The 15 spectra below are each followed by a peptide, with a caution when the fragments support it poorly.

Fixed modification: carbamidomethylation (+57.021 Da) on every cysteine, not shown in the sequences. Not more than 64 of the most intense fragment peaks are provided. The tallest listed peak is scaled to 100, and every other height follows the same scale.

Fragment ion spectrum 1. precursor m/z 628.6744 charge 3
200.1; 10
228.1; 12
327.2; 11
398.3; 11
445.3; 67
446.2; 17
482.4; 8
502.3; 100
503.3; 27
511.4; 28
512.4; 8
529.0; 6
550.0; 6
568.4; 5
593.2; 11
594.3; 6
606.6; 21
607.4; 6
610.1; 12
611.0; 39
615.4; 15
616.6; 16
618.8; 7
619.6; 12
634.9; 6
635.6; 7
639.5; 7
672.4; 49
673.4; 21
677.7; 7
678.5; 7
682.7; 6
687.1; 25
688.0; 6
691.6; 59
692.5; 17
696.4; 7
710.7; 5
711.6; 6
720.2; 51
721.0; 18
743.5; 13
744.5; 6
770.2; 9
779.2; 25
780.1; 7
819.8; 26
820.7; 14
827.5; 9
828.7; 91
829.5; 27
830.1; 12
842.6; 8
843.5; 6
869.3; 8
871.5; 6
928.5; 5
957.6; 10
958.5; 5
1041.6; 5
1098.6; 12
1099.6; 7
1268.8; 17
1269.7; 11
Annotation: 445.3: y4, 502.3: y5, 615.4: y6, 672.4: y7, 842.6: y9, 957.6: y10, 529.0: y11++, 687.1: y15++, 743.5: y16++, 779.2: y17++, 828.7: y18++, 228.1: b2, 327.2: b3, 398.3: b4, 511.4: b5, 568.4: b6, 639.5: b7, 696.4: b8, 827.5: b9, 1041.6: b11, 1098.6: b12, 550.0: b12++, 606.6: b13++, 1268.8: b14, 634.9: b14++, 691.6: b15++, 720.2: b16++, 869.3: b19++, 446.2: y4 M+1, 503.3: y5 M+1, 512.4: b5 M+1, 673.4: y7 M+1, 958.5: y10 M+1, 1099.6: b12 M+1, 1269.7: b14 M+1
Interpretation: NIVALGAGMVDGLGLGPNSK as its M+1 isotope
Conf.: very high, 99%
Chemical formula: C81H139N23O26S; Calculated monoisotopic mass: 1881.9982 Da; Bonds covered: 16 of 19

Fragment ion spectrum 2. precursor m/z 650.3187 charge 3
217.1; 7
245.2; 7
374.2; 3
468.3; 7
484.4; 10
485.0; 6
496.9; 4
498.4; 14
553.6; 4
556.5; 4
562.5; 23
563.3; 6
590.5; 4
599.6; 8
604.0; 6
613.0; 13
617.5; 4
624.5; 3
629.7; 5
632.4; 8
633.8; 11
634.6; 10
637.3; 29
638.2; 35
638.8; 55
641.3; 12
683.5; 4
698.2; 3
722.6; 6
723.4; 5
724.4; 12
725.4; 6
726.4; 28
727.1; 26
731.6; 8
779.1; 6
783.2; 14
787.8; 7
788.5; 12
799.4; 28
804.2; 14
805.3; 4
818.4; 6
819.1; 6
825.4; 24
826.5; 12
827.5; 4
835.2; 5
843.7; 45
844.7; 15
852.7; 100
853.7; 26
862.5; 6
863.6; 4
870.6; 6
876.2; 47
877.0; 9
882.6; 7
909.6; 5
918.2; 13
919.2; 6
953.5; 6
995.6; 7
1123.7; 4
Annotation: 637.3: y5, 724.4: y6, 825.4: y7, 953.5: y8, 731.6: y12++, 787.8: y13++, 852.7: y14++, 918.2: y15++, 245.2: b2, 374.2: b3, 882.6: b7, 995.6: b8, 498.4: b8++, 1123.7: b9, 562.5: b9++, 613.0: b10++, 843.7: y14-H2O++, 217.1: a2, 725.4: y6 M+1, 826.5: y7 M+1
Interpretation: LMELEHELQTSPTYEK as its M+1 isotope
Conf.: very high, 99%
Chemical formula: C85H134N20O30S; Calculated monoisotopic mass: 1946.9295 Da; Bonds covered: 9 of 15

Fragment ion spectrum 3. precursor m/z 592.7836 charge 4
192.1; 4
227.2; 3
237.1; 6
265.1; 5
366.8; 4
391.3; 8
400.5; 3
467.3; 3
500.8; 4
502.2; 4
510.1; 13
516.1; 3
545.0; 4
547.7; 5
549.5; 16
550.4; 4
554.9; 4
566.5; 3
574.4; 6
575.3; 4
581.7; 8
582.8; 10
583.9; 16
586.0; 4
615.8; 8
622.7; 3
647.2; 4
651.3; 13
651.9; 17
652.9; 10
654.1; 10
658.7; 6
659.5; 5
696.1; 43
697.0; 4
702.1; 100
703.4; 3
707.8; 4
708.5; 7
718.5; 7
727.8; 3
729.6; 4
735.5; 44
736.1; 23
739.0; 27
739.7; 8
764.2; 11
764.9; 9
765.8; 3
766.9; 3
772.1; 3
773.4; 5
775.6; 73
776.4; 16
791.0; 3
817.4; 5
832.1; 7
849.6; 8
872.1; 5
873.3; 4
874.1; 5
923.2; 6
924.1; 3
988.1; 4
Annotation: -
Interpretation: unassigned

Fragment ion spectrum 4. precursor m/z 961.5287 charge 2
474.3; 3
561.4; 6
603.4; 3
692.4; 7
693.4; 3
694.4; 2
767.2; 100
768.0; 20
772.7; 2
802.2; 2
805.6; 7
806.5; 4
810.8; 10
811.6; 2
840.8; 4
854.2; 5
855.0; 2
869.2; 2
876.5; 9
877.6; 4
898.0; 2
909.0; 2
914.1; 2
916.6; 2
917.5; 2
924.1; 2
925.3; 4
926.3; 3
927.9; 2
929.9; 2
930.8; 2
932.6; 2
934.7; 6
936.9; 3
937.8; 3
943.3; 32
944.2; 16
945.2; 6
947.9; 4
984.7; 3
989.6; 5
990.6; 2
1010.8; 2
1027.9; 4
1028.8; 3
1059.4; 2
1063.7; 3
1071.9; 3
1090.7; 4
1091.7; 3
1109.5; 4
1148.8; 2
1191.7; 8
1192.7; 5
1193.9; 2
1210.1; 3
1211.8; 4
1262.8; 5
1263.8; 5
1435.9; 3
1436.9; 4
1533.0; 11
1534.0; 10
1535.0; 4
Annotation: 474.3: y4, 561.4: y5, 692.4: y6, 805.6: y7, 876.5: y8, 989.6: y9, 1090.7: y10, 1191.7: y11, 1262.8: y12, 810.8: y15++, 932.6: b9, 1211.8: b12-H2O, 693.4: y6 M+1, 806.5: y7 M+1, 877.6: y8 M+1, 990.6: y9 M+1, 1192.7: y11 M+1, 1263.8: y12 M+1
Interpretation: TLSPFLATTLALMSEVAR as its M+1 isotope
Conf.: very high, 99%
Chemical formula: C86H145N21O26S; Calculated monoisotopic mass: 1920.0390 Da; Bonds covered: 10 of 17

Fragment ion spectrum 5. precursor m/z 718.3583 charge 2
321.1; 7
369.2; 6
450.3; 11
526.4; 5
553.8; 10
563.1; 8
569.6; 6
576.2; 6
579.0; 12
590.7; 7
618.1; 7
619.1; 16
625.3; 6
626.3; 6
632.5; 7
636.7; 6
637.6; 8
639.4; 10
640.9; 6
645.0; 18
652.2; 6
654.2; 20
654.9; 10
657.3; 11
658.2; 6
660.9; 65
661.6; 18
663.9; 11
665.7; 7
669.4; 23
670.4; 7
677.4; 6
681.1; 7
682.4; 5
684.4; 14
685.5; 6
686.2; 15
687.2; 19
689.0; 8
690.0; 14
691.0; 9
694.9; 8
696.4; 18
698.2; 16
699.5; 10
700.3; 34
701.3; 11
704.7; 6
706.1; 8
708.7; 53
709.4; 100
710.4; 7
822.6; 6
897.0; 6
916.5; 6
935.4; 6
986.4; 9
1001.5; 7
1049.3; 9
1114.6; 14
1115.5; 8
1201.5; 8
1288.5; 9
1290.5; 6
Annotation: 321.1: y3, 450.3: y4, 618.1: y11++, 1114.6: b10, 1201.5: b11, 1288.5: b12, 369.2: b4-H2O, 708.7: parent-H2O++, 1115.5: b10 M+1
Interpretation: EASVALREEESSK as its M+1 isotope
Conf.: very high, 99%
Chemical formula: C58H99N17O25; Calculated monoisotopic mass: 1433.6998 Da; Bonds covered: 5 of 12

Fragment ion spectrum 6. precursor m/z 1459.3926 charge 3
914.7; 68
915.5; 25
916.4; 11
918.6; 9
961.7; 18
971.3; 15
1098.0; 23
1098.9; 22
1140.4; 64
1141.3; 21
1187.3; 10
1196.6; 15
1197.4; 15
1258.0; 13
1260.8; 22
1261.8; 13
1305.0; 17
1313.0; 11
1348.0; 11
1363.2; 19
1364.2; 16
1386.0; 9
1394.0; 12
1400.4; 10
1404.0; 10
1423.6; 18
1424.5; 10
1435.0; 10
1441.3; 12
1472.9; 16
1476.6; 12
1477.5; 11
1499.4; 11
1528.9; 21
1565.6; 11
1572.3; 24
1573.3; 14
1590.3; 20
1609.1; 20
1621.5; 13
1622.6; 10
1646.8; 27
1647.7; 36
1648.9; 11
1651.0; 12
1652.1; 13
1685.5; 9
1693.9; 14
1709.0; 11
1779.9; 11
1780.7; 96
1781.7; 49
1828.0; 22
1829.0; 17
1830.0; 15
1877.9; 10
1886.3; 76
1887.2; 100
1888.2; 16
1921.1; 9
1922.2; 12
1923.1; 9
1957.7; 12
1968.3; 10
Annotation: 918.6: y8, 1472.9: y14, 1828.0: y17, 914.7: y17++, 971.3: y18++, 1140.4: y21++, 1572.3: y29++, 1621.5: y30++, 1779.9: y33++, 1187.3: y33+++, 1886.3: y35++, 1258.0: y35+++, 1260.8: y12 or y23++, 1829.0: y17 M+1
Interpretation: QVVNYPDPGYVSYSGEVQLPLQIPEEPDAAAEGNLFRPSK as its M+2 isotope
Conf.: low, 55%
Competing matches: QVVNYPDPGYVSYSGEVQ(deam)LPLQIPEEPDAAAEGNLFRPSK as its M+1 isotope - very low, 15%; QVVNYPDPGYVSYSGEVQLPLQ(deam)IPEEPDAAAEGNLFRPSK as its M+1 isotope - very low, 10%; QVVNYPDPGYVSYSGEVQLPLQIPEEPDAAAEGN(deam)LFRPSK as its M+1 isotope - very low, 5%

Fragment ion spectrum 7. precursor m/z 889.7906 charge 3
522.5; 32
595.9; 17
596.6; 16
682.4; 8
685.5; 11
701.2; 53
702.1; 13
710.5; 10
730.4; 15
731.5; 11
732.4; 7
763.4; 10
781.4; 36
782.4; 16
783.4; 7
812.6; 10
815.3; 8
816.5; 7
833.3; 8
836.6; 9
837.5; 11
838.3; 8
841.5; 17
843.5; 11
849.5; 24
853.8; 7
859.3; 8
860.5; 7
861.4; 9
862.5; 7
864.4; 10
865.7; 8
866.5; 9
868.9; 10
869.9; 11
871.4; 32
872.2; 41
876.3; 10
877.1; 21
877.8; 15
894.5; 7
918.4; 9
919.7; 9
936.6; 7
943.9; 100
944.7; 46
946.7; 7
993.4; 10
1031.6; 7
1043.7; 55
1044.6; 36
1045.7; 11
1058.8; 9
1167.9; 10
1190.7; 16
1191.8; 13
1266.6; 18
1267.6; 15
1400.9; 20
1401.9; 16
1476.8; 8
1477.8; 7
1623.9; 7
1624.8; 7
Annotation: 685.5: y7, 946.7: y10, 1043.7: y11, 522.5: y11++, 1190.7: y12, 595.9: y12++, 1400.9: y14, 701.2: y14++, 943.9: y19++, 993.4: y20++, 1058.8: y21++, 781.4: b7, 894.5: b8, 1266.6: b12, 1476.8: b14, 1623.9: b15, 812.6: b15++, 861.4: b16++, 918.4: b18++, 763.4: b7-H2O, 866.5: a8, 782.4: b7 M+1, 1044.6: y11 M+1, 1191.8: y12 M+1, 1267.6: b12 M+1, 1401.9: y14 M+1, 1477.8: b14 M+1, 1624.8: b15 M+1
Interpretation: FCSGVMVLPSGMPIFPGGFGPTGLLK as its M+1 isotope
Conf.: high, 90%
Chemical formula: C124H192N28O31S3; Calculated monoisotopic mass: 2665.3470 Da; Bonds covered: 10 of 25

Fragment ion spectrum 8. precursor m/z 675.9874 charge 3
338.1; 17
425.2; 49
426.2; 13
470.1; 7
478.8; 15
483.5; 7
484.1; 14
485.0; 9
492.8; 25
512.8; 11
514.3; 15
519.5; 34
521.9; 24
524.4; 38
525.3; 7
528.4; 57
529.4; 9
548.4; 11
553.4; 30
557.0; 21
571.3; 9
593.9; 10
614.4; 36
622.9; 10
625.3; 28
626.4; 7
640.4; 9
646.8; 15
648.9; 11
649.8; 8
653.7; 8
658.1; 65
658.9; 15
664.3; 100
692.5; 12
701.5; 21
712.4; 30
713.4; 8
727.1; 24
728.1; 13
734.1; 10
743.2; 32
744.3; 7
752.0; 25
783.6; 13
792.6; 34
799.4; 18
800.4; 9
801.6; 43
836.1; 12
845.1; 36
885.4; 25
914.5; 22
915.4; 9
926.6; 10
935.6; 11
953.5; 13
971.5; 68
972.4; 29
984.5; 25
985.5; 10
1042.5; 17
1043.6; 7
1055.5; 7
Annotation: 338.1: y2, 425.2: y3, 524.4: y4, 625.3: y5, 712.4: y6, 799.4: y7, 914.5: y8, 971.5: y9, 1042.5: y10, 521.9: y10++, 571.3: y11++, 885.4: b10, 984.5: b11, 492.8: b11++, 1055.5: b12, 528.4: b12++, 557.0: b13++, 614.4: b14++, 658.1: b15++, 701.5: b16++, 752.0: b17++, 801.6: b18++, 845.1: b19++, 926.6: b20++, 953.5: y9-H2O, 648.9: b15-H2O++, 692.5: b16-H2O++, 792.6: b18-H2O++, 836.1: b19-H2O++, 426.2: y3 M+1, 525.3: y4 M+1, 626.4: y5 M+1, 713.4: y6 M+1, 800.4: y7 M+1, 915.4: y8 M+1, 972.4: y9 M+1, 985.5: b11 M+1, 1043.6: y10 M+1
Interpretation: GGN(deam)GNGKDLAVAGDSSTVSYR
Conf.: low, 50%
Competing matches: GGNGN(deam)GKDLAVAGDSSTVSYR - low, 40%

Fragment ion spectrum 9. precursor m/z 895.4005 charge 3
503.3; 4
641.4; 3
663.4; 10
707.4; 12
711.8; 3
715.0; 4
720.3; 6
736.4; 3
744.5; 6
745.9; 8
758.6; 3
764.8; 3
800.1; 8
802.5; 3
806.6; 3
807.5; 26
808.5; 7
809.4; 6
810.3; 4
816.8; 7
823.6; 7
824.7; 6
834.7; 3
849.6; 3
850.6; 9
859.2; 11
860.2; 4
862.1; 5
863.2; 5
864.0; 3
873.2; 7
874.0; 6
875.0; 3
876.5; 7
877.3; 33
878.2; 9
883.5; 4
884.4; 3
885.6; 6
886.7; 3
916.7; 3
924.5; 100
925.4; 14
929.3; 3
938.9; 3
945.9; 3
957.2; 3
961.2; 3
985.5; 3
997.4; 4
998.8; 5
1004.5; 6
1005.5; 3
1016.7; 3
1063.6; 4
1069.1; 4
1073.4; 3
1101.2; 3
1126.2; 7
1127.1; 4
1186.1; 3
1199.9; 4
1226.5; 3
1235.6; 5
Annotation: 985.5: y8, 800.1: y13++, 707.4: y18-NH3+++ or y18-H2O+++
Interpretation: TLANFESGHQDM(ox)VHDAQLDYYGR as its M+1 isotope
Conf.: moderate, 80%
Competing matches: anything else - very low, 20%

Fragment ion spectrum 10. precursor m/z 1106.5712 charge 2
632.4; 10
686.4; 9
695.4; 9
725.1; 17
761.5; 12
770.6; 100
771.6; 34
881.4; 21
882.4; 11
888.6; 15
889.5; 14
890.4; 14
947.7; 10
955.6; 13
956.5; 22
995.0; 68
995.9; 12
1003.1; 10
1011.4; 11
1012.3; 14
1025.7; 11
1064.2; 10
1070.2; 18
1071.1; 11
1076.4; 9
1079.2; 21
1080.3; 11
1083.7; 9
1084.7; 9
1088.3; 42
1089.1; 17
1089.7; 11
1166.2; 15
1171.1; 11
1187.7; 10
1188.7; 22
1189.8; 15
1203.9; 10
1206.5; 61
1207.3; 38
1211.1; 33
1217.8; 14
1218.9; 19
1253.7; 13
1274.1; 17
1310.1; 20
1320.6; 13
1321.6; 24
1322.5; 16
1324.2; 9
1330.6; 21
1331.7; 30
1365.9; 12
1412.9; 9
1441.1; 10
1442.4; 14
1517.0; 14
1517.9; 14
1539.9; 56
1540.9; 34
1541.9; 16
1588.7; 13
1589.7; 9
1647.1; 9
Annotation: 632.4: y6, 1088.3: y10, 1217.8: y11, 1330.6: y12, 695.4: b6, 881.4: b7, 882.4: b7 M+1
Interpretation: TAQQHEWIEELTLSEIVGK as its M+1 isotope
Conf.: low, 55%
Competing matches: anything else - low, 45%

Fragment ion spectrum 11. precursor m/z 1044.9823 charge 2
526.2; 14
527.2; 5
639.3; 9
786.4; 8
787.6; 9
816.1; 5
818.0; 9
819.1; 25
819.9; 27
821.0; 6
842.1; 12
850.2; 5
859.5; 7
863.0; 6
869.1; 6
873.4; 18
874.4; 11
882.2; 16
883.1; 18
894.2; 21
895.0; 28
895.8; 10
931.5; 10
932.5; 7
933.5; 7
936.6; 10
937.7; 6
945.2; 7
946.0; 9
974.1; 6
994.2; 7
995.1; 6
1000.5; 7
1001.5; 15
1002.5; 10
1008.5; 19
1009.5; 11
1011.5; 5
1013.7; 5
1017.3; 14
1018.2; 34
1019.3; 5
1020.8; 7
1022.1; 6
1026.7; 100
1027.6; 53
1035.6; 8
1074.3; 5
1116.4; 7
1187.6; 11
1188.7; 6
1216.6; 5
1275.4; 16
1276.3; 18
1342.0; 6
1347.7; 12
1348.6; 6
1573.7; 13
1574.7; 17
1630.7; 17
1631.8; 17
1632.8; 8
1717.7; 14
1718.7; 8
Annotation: 526.2: y4, 639.3: y5, 786.4: y6, 873.4: y7, 1001.5: y8, 1187.6: y9, 1347.7: y10, 1573.7: y12, 787.6: y12++, 1630.7: y13, 816.1: y13++, 1717.7: y14, 859.5: y14++, 895.0: y15++, 994.2: y17++, 936.6: y16-H2O++, 1035.6: parent-H2O++, 527.2: y4 M+1, 874.4: y7 M+1, 1002.5: y8 M+1, 1188.7: y9 M+1, 1348.6: y10 M+1, 1631.8: y13 M+1, 1718.7: y14 M+1
Interpretation: TPTASGPECWQSFLSTYR as its M+1 isotope
Conf.: very high, 99%
Chemical formula: C92H134N24O30S; Calculated monoisotopic mass: 2086.9418 Da; Bonds covered: 12 of 17

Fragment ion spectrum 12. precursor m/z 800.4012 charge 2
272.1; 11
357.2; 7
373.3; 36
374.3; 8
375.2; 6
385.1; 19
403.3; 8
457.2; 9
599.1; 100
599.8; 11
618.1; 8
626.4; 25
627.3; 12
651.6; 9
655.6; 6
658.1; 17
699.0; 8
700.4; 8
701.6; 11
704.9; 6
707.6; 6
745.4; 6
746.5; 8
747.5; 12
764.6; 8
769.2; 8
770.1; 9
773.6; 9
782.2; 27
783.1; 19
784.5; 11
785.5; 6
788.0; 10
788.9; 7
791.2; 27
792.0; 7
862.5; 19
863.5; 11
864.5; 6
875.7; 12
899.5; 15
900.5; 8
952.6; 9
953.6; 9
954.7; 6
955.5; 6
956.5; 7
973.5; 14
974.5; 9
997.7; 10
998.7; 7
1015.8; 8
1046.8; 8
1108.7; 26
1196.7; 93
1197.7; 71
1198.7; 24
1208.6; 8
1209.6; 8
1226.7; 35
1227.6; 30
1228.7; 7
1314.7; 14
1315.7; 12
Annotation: 373.3: y3, 626.4: y6, 784.5: y8, 899.5: y9, 1196.7: y12, 599.1: y12++, 655.6: y13++, 699.0: y14++, 403.3: b4, 700.4: b7, 973.5: b10, 1226.7: b13, 272.1: b3-H2O, 385.1: b4-H2O, 955.5: b10-H2O, 956.5: b10-NH3, 1208.6: b13-H2O, 1209.6: b13-NH3, 791.2: parent-H2O++, 374.3: y3 M+1, 627.3: y6 M+1, 785.5: y8 M+1, 900.5: y9 M+1, 974.5: b10 M+1, 1197.7: y12 M+1, 1227.6: b13 M+1
Interpretation: SDSIPSLDSAPGVPEK as its M+1 isotope
Conf.: high, 90%
Chemical formula: C68H111N17O27; Calculated monoisotopic mass: 1597.7835 Da; Bonds covered: 7 of 15

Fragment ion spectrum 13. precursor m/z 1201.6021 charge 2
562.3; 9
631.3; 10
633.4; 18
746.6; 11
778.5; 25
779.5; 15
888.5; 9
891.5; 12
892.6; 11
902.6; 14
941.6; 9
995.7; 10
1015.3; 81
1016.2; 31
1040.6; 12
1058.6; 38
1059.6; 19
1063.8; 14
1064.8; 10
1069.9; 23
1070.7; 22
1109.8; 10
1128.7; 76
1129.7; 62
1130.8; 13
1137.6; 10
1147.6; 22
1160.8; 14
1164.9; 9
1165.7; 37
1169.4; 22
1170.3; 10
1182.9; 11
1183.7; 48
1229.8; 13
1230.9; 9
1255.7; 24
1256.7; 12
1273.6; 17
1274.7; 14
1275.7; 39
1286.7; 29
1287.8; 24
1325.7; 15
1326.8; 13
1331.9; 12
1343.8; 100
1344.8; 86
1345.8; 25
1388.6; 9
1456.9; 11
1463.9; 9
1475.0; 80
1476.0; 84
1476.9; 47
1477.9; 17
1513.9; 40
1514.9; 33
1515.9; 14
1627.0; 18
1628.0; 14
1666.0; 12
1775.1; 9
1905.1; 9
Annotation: 562.3: y5, 633.4: y6, 746.6: y7, 902.6: y9, 1128.7: y11, 1229.8: y12, 1286.7: y13, 1343.8: y14, 1456.9: y15, 1513.9: y16, 1627.0: y17, 1905.1: y19, 1165.7: y24++, 888.5: b9, 1058.6: b11, 1273.6: b14, 1325.7: y14-H2O, 1040.6: b11-H2O, 1255.7: b14-H2O, 1059.6: b11 M+1, 1129.7: y11 M+1, 1230.9: y12 M+1, 1256.7: b14-H2O M+1, 1274.7: b14 M+1, 1287.8: y13 M+1, 1344.8: y14 M+1, 1514.9: y16 M+1, 1628.0: y17 M+1
Interpretation: AGGPVDMM(ox)LGIGGTPEGVIAACALK as its M+1 isotope
Conf.: low, 55%
Competing matches: AGGPVDM(ox)MLGIGGTPEGVIAACALK as its M+1 isotope - low, 45%

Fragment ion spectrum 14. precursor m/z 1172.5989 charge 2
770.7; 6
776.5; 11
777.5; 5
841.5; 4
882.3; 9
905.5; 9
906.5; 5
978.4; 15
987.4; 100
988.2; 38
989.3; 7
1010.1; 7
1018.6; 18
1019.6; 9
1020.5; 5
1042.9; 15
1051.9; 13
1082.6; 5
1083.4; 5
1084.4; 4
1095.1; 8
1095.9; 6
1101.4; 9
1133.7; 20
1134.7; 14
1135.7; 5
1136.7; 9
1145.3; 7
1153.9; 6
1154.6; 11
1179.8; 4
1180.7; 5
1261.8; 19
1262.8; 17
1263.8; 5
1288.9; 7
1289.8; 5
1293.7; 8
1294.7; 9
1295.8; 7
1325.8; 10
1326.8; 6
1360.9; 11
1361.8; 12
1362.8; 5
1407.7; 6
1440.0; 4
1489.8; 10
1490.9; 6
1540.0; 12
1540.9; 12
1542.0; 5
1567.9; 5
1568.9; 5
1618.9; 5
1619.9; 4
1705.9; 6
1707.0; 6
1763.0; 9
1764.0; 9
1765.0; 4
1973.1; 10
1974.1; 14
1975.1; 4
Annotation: 776.5: y7, 905.5: y8, 1018.6: y9, 1133.7: y10, 1261.8: y11, 1360.9: y12, 1489.8: y13, 1618.9: y14, 1705.9: y15, 1763.0: y16, 882.3: y16++, 1973.1: y18, 987.4: y18++, 1051.9: y19++, 1101.4: y20++, 1136.7: y21++, 1082.6: b11, 1325.8: b13, 1567.9: b15, 777.5: y7 M+1, 906.5: y8 M+1, 1019.6: y9 M+1, 1134.7: y10 M+1, 1262.8: y11 M+1, 1326.8: b13 M+1, 1361.8: y12 M+1, 1490.9: y13 M+1, 1568.9: b15 M+1, 1619.9: y14 M+1, 1707.0: y15 M+1, 1764.0: y16 M+1, 1974.1: y18 M+1
Interpretation: AAVEPLGSEEVKDLETCLAGVR as its M+1 isotope
Conf.: very high, 99%
Chemical formula: C99H167N27O36S; Calculated monoisotopic mass: 2342.1788 Da; Bonds covered: 14 of 21

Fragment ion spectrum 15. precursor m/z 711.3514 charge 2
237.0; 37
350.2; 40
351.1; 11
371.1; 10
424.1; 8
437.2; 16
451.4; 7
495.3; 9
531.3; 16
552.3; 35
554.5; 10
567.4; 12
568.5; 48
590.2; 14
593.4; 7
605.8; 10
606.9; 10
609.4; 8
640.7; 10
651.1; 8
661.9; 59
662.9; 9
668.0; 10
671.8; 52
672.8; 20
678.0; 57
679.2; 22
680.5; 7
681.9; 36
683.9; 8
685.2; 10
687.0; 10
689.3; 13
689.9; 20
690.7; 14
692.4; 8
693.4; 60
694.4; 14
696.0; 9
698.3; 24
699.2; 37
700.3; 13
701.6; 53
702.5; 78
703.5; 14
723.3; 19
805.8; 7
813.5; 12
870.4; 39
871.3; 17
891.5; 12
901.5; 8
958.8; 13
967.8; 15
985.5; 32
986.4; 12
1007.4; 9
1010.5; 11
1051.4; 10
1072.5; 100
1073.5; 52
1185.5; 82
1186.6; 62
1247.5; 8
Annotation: 371.1: y3, 531.3: y4, 699.2: y6, 813.5: y7, 870.4: y8, 985.5: y9, 1072.5: y10, 1185.5: y11, 593.4: y11++, 661.9: y12++, 237.0: b2, 350.2: b3, 437.2: b4, 552.3: b5, 609.4: b6, 723.3: b7, 891.5: b9, 1051.4: b10, 1247.5: b12, 702.5: parent-H2O++, 351.1: b3 M+1, 700.3: y6 M+1, 871.3: y8 M+1, 986.4: y9 M+1, 1073.5: y10 M+1, 1186.6: y11 M+1
Interpretation: VHISN(deam)GNPACPVR
Conf.: very high, 99%
Chemical formula: C59H96N20O19S; Calculated monoisotopic mass: 1420.6881 Da; Bonds covered: 10 of 12

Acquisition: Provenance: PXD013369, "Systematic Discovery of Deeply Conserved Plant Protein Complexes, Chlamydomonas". The sample is from Chlamydomonas reinhardtii. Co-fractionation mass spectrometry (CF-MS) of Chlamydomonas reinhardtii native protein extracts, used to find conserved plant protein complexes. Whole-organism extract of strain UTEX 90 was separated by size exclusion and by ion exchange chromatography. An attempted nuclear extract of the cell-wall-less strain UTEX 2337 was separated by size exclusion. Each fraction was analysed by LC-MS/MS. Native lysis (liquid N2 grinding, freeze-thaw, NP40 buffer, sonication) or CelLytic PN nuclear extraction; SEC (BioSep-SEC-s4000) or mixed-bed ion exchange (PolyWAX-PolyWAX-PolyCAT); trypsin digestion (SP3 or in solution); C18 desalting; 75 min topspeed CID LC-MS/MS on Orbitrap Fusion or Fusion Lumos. Digestion enzyme: trypsin. Expect fragment mass errors of up to 0.5 m/z.